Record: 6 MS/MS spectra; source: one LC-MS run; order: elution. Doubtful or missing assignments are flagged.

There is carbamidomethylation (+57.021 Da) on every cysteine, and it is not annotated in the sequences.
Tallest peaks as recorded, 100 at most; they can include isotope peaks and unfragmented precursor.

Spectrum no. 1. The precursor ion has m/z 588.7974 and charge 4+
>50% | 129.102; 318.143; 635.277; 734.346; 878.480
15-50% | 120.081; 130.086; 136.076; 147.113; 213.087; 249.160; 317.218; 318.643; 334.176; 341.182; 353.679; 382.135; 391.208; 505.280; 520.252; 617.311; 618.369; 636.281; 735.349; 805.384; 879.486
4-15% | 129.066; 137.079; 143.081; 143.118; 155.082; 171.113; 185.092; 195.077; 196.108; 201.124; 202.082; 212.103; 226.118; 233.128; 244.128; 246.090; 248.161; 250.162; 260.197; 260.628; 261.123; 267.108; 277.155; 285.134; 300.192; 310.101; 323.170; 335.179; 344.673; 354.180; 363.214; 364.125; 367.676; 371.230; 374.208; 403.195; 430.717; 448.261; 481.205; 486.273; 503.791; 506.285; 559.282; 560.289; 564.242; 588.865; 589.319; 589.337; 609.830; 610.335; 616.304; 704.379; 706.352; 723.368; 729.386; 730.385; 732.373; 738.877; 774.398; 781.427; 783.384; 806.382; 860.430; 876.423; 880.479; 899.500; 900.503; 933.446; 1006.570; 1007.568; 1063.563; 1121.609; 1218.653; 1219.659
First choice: [+26.0157]-AGVHEDVAAGSNPDKPYLGMGLK
Estimated confidence: 85%
Also possible: something else (prob. 15%)
Matched intensity: 79%
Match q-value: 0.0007
Neutral mass: 2351.160 Da
Ions assigned: 635.277 b6+, 129.102 y1-H2O+, 318.143 b6++, 878.480 y8+, 734.346 b7+, 147.113 y1+, 391.208 b4+, 879.486 y8+ M+1, 136.076 immonium Y, 805.384 b8+, 130.086 y1-NH3+, 636.281 b6+ M+1, 505.280 y5+, 520.252 b5+, 341.182 int PDK, 735.349 b7+ M+1, 382.135 int HED, 317.218 y3+, 318.643 b6++ M+1, 249.160 int YL-CO, 334.176 int YLG, 618.369 y6+, 213.087 int PD, 706.352 a7+, 143.118 int VA-CO, 609.830 y11++, 1218.653 y11+, 806.382 b8+ M+1, 244.128 int DK, 1006.570 y9+, 781.427 y7+, 363.214 a4+, 261.123 int PY, 610.335 y11++ M+1, 155.082 b2+, 448.261 y4+, 267.108 int HE, 233.128 int PY-CO, 202.082 int SN, 277.155 int YL, 171.113 int VA, 367.676 b7++, 143.081 int AA, 260.197 y2+, 129.066 int AG, 335.179 int YLG M+1, 364.125 int HED-H2O, 185.092 int PD-CO, 196.108 b4++, 403.195 b8++, 738.877 y14++, 1219.659 y11+ M+1, 212.103 int NP, 774.398 y15++, 481.205 int VHED, 250.162 int YL-CO M+1, 506.285 y5+ M+1, 503.791 y9++, 137.079 immonium Y M+1, 1121.609 y10+, 374.208 int PYL, 246.090 int GMG, 1007.568 y9+ M+1, 300.192 y3-NH3+, 933.446 b10+, 260.628 b5++, 876.423 b9+

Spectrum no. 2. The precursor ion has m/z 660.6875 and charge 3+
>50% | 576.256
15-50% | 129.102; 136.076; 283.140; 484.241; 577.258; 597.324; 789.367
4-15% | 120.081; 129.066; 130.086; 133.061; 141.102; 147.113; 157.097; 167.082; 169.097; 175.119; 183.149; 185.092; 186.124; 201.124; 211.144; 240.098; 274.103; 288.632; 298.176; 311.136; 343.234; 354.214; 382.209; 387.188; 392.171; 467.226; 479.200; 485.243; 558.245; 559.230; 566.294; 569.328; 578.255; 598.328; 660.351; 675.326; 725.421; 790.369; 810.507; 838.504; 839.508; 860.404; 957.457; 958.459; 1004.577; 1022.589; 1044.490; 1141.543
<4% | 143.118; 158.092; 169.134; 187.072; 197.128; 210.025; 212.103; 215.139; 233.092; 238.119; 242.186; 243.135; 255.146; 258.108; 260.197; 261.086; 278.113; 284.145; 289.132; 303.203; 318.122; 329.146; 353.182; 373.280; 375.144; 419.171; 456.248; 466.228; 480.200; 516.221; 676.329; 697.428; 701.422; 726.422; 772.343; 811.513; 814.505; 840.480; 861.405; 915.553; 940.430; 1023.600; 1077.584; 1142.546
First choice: KLPISGEIPSPANVPSGCR as its M+1 isotope
Estimated confidence: 99%
Also possible: nothing close
Matched intensity: 61%
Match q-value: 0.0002
Neutral mass: 1979.041 Da (M+1 peak)
Ions assigned: 576.256 y5+, 283.140 int PAN, 577.258 y5+ M+1, 484.241 int PISGE, 789.367 y7+, 597.324 int PISGEI, 838.504 b8+, 479.200 y4+, 957.457 y9+, 559.230 y5-NH3+, 288.632 y5++, 725.421 b7+, 175.119 y1+, 675.326 y6+, 660.351 precursor+++, 1022.589 b10+, 860.404 y8+, 566.294 int PSPANV, 382.209 int PANV, 839.508 b8+ M+1, 810.507 a8+, 790.369 y7+ M+1, 274.103 int SGE, 958.459 y9+ M+1, 485.243 int PISGE M+1, 467.226 int PSPAN, 298.176 int PIS, 1141.543 y11+, 1004.577 b10-H2O+, 387.188 int ISGE, 598.328 int PISGEI M+1, 558.245 y5-H2O+, 1044.490 y10+, 392.171 y3+, 726.422 b7+ M+1, 697.428 a7+, 375.144 y3-NH3+, 1023.600 b10+ M+1, 861.405 y8+ M+1, 242.186 b2+, 353.182 int PSPA, 289.132 y5++ M+1, 158.092 y1-NH3+, 676.329 y6+ M+1, 284.145 int PAN M+1, 1142.546 y11+ M+1, 772.343 y7-NH3+, 940.430 y9-NH3+, 318.122 y2-NH3+, 811.513 a8+ M+1, 480.200 y4+ M+1

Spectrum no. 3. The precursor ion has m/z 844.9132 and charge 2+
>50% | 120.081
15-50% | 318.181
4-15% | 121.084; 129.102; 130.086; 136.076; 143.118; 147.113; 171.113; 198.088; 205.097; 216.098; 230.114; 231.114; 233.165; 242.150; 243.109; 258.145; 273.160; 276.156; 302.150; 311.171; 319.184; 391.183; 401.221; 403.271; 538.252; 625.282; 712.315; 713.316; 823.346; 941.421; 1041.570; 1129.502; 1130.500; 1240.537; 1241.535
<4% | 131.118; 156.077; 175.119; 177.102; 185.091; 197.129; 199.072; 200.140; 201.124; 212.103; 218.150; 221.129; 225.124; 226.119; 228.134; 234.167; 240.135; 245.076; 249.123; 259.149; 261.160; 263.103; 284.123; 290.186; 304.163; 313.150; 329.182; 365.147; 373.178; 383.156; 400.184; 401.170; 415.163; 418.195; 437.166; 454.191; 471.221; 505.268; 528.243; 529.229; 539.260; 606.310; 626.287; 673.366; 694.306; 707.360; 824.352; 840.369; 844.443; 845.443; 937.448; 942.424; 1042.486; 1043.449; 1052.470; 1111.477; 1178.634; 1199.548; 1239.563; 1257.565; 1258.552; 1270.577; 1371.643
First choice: IGFIQSTTQSSFDEK as its M+1 isotope
Estimated confidence: 99%
Also possible: nothing close
Matched intensity: 70%
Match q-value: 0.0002
Neutral mass: 1687.812 Da (M+1 peak)
Ions assigned: 120.081 immonium F, 318.181 b3+, 171.113 b2+, 233.165 int FI-CO, 712.315 y6+, 1129.502 y10+, 129.102 y1-H2O+, 258.145 y2-H2O+, 276.156 y2+, 147.113 y1+, 242.150 int IQ, 625.282 y5+, 391.183 y3+, 1240.537 y11-NH3+, 143.118 a2+, 538.252 y4+, 121.084 immonium F M+1, 1130.500 y10+ M+1, 941.421 y8+, 130.086 y1-NH3+, 319.184 b3+ M+1, 198.088 int QS-H2O, 713.316 y6+ M+1, 230.114 int TQ, 205.097 int GF, 1241.535 y11-NH3+ M+1, 311.171 int IQS-H2O, 216.098 int QS, 823.346 y7-NH3+, 261.160 int FI, 177.102 int GF-CO, 1257.565 y11+, 840.369 y7+, 329.182 int IQS, 212.103 int TQ-H2O, 942.424 y8+ M+1, 626.287 y5+ M+1, 263.103 int FD, 824.352 y7-NH3+ M+1, 694.306 y6-H2O+, 437.166 int SSFD, 290.186 a3+, 539.260 y4+ M+1, 245.076 int DE, 259.149 y2-H2O+ M+1, 234.167 int FI-CO M+1, 418.195 int QSTT

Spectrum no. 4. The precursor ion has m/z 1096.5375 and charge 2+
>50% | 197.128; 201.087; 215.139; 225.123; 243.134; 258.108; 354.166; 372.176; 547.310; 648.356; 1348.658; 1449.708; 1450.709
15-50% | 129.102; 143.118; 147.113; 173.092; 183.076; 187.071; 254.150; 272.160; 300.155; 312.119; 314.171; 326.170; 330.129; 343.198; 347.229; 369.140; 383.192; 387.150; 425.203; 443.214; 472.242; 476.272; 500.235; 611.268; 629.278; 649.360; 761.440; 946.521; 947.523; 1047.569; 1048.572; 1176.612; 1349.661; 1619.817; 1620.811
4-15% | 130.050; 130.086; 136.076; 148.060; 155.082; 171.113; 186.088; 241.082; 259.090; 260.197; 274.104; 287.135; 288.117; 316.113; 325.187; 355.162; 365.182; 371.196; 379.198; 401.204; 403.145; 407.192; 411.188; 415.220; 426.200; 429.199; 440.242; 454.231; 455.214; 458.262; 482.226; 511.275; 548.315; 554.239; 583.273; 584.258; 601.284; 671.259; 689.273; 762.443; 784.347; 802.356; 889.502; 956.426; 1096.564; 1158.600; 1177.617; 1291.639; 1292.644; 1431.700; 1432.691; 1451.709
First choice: ELEAEGITGDETGQLTAESLK as its M+1 isotope
Estimated confidence: 99%
Also possible: nothing close
Matched intensity: 81%
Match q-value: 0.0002
Neutral mass: 2191.060 Da (M+1 peak)
Ions assigned: 201.087 int EA, 215.139 a2+, 354.166 b3-H2O+, 1449.708 y14+, 243.134 b2+, 648.356 y6+, 225.123 b2-H2O+, 1450.709 y14+ M+1, 258.108 int AEG, 547.310 y5+, 1348.658 y13+, 372.176 b3+, 347.229 y3+, 187.071 int EG, 761.440 y7+, 946.521 y9+, 425.203 b4-H2O+, 1349.661 y13+ M+1, 476.272 y4+, 147.113 y1+, 1047.569 y10+, 330.129 int EAE, 183.076 int EA-H2O, 312.119 int EAE-H2O, 1620.811 y16+ M+1, 1176.612 y11+, 1619.817 y16+, 629.278 b6+, 300.155 int EGI, 443.214 b4+, 611.268 b6-H2O+, 272.160 int GIT, 649.360 y6+ M+1, 314.171 int LEA, 173.092 int TA, 129.102 y1-H2O+, 254.150 int GIT-H2O, 947.523 y9+ M+1, 143.118 int GI-CO, 387.150 int EAEG, 343.198 int QLT, 1048.572 y10+ M+1, 1291.639 y12+, 130.086 y1-NH3+, 1177.617 y11+ M+1, 260.197 y2+, 403.145 int TGDE, 287.135 int TGQ, 762.443 y7+ M+1, 155.082 int TA-H2O, 458.262 y4-H2O+, 274.104 int TGD, 1431.700 y14-H2O+, 548.315 y5+ M+1, 889.502 y8+, 601.284 a6+, 171.113 int GI, 1451.709 y14+ M+2, 288.117 int ETG, 1292.644 y12+ M+1, 186.088 int GQ, 1158.600 y11-H2O+, 401.204 int EGIT, 415.220 a4+, 325.187 int QLT-H2O

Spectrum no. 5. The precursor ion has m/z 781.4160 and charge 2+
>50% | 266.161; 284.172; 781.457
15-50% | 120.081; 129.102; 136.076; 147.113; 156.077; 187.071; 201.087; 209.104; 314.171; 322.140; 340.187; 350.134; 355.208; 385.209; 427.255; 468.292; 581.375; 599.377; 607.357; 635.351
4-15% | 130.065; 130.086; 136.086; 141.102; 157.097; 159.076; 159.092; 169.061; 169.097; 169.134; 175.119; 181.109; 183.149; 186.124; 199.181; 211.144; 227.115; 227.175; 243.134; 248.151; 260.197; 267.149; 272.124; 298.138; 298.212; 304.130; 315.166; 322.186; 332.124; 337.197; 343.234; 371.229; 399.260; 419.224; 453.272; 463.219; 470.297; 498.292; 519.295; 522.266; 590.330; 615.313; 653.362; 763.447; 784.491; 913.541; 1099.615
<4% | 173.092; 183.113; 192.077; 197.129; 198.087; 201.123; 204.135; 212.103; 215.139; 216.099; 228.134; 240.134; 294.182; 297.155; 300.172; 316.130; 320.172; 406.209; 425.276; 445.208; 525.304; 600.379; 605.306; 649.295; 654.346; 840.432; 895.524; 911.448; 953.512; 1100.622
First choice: [+42.0106]-SGYLWEGKPLEIK
Estimated confidence: 80%
Also possible: something else (prob. 20%)
Neutral mass: 1560.817 Da
Ions assigned: 136.076 immonium Y, 129.102 y1-H2O+, 350.134 b3+, 187.071 b2+, 599.377 y5+, 147.113 y1+, 322.140 a3+, 340.187 int PLE, 130.086 y1-NH3+, 453.272 int PLEI, 1099.615 y9+, 159.092 immonium W, 784.491 y7+, 169.061 b2-H2O+, 159.076 a2+, 332.124 b3-H2O+, 260.197 y2+, 913.541 y8+, 463.219 b4+, 315.166 int EGK, 371.229 y3-H2O+, 600.379 y5+ M+1, 297.155 int EGK-H2O, 895.524 y8-H2O+, 649.295 b5+, 445.208 b4-H2O+, 1100.622 y9+ M+1

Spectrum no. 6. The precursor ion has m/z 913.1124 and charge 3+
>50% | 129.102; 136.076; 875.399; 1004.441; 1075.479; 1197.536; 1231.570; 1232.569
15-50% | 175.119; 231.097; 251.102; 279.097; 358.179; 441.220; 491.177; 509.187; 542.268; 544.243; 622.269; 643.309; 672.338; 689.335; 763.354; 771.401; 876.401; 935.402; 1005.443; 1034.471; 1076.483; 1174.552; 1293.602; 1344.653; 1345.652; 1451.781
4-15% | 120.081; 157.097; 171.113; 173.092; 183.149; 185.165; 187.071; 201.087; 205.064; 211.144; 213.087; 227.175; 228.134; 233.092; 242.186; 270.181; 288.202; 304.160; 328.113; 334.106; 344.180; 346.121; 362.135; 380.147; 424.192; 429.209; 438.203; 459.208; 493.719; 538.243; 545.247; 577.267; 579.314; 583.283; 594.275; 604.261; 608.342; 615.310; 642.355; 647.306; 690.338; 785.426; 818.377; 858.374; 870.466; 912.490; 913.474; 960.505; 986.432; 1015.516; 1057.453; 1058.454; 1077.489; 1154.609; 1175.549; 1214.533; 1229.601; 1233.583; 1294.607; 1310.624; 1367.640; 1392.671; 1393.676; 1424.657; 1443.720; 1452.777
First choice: YDTELKPIM[+15.9949]GEVIGVAEGEFTHER as its M+1 isotope
Estimated confidence: 99%
Also possible: nothing close
Matched intensity: 75%
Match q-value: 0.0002
Neutral mass: 2736.315 Da (M+1 peak)
Ions assigned: 1231.570 y11+, 1075.479 y9+, 875.399 y7+, 136.076 immonium Y, 129.102 int GV-CO, 1004.441 y8+, 1232.569 y11+ M+1, 175.119 y1+, 1076.483 y9+ M+1, 279.097 b2+, 1344.653 y12+, 689.335 y5+, 544.243 int PIM[+15.9949]GE, 876.401 y7+ M+1, 1174.552 y10+, 1293.602 b11+, 1005.443 y8+ M+1, 251.102 a2+, 622.269 b5+, 643.309 int PIM[+15.9949]GEV, 509.187 b4+, 1345.652 y12+ M+1, 358.179 int PIM[+15.9949], 231.097 int TE, 542.268 y4+, 491.177 b4-H2O+, 441.220 y3+, 380.147 b3+, 1392.671 b12+, 187.071 int GE, 183.149 int PI-CO, 334.106 int M[+15.9949]GE, 604.261 b5-H2O+, 242.186 int LK, 1294.607 b11+ M+1, 362.135 b3-H2O+, 818.377 y6+, 120.081 immonium F, 647.306 b11++, 173.092 int AE-CO, 228.134 int GVA, 690.338 y5+ M+1, 157.097 int GV, 424.192 y3-NH3+, 304.160 y2+, 171.113 int IG, 1233.583 y11+ M+2, 270.181 int VIG, 1175.549 y10+ M+1, 459.208 int DTEL, 205.064 int M[+15.9949]G, 344.180 int TEL, 1229.601 b11-CH4SO+, 960.505 b8+, 538.243 y9++, 986.432 y8-H2O+, 201.087 int AE, 1058.454 y9-NH3+, 1443.720 y13+, 594.275 a5+, 1393.676 b12+ M+1, 858.374 y7-NH3+, 213.087 int TE-H2O, 211.144 int PI, 493.719 y8-H2O++, 438.203 y7++, 1077.489 y9+ M+2, 1214.533 y11-NH3+, 545.247 int PIM[+15.9949]GE M+1

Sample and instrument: Sample source (organism): Treponema denticola ATCC 35405. Label-free proteomics of Treponema denticola outer membrane vesicles and cellular fractions to localise outer membrane proteins and lipoproteins. Whole cell samples are compared with other fractions across replicates. Sample conditions: strain: ATCC 35405. The peptides result from digestion with trypsin. The instrument in this experiment was Q Exactive.